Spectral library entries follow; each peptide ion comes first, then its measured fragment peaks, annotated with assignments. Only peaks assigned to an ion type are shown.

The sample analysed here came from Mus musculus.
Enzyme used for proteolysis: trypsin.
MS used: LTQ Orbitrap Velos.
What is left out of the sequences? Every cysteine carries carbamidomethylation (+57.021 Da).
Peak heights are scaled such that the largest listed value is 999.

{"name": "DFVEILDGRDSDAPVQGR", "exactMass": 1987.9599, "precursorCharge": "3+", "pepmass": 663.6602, "ions": {"101.071": [15, "immonium Q"],"112.087": [25, "immonium R-NH3"],"120.081": [173, "immonium F"],"158.092": [43, "y1-NH3"],"169.134": [33, "PV-CO internal"],"175.119": [92, "y1"],"197.129": [32, "PV internal"],"201.124": [82, "VE-CO internal"],"215.114": [21, "y2-NH3"],"215.139": [82, "EI-CO internal"],"229.118": [179, "VE internal"],"232.140": [59, "y2"],"235.108": [999, "a2"],"243.134": [35, "EI internal"],"263.103": [504, "b2"],"278.664": [24, "y5++"],"329.157": [15, "DGR internal"],"342.204": [25, "VEI internal"],"343.173": [40, "y3-NH3"],"360.200": [48, "y3"],"362.171": [101, "b3"],"459.270": [27, "y4"],"491.213": [38, "b4"],"539.293": [30, "y5-NH3"],"556.320": [145, "y5"],"579.287": [459, "y11++"],"610.331": [19, "y6-NH3"],"627.357": [377, "y6"],"636.800": [95, "y12++"],"693.341": [153, "y13++"],"742.382": [32, "y7"],"749.884": [172, "y14++"],"805.400": [52, "y15-H2O++"],"814.405": [220, "y15++"],"829.416": [70, "y8"],"863.939": [101, "y16++"],"926.433": [16, "y9-H2O"],"944.443": [64, "y9"],"1140.546": [22, "y11-NH3"],"1255.564": [31, "y12-NH3"],"1368.657": [16, "y13-NH3"]}}
Match probability: 99%